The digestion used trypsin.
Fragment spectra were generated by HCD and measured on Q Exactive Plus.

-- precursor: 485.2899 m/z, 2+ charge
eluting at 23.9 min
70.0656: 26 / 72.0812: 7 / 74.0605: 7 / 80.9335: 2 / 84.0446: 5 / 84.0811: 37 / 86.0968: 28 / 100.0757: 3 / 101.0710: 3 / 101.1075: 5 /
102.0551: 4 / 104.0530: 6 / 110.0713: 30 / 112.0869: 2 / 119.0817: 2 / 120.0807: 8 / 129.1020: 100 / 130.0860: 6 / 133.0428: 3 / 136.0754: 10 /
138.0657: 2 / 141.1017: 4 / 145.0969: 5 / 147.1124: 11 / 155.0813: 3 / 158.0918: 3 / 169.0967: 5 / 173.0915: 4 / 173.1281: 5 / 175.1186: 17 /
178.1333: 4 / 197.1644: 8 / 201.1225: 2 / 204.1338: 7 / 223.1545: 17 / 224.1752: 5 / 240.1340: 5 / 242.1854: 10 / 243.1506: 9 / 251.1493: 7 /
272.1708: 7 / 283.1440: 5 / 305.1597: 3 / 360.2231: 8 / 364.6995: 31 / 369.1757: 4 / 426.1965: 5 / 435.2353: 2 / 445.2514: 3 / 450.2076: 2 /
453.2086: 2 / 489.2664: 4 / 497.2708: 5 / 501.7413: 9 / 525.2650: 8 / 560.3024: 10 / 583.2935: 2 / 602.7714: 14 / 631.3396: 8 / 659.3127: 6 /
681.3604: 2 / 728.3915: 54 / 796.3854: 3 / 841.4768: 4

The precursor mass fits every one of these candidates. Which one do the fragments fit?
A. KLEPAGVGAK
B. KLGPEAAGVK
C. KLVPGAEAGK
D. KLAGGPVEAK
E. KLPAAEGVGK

Answer: E

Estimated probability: 99%
Fragment assignments:
- 147.11: y_1
- 204.13: y_2
- 360.22: y_4
- 489.27: y_5
- 560.30: y_6
- 631.34: y_7
- 728.39: y_8
- 364.70: y_8²⁺
- 841.48: y_9
- 242.19: b_2
- 129.10: y_1-H2O
- 130.09: y_1-NH3
- 224.18: b_2-H2O
- 101.11: a_1
- 240.13: internal-PAA
- 369.18: internal-PAAE
- 426.20: internal-PAAEG
- 525.27: internal-PAAEGV
- 70.07: P immonium
- 72.08: V immonium
- 84.04: E-H2O immonium
- 84.08: K-NH3 immonium
- 86.10: L/I immonium
- 102.06: E immonium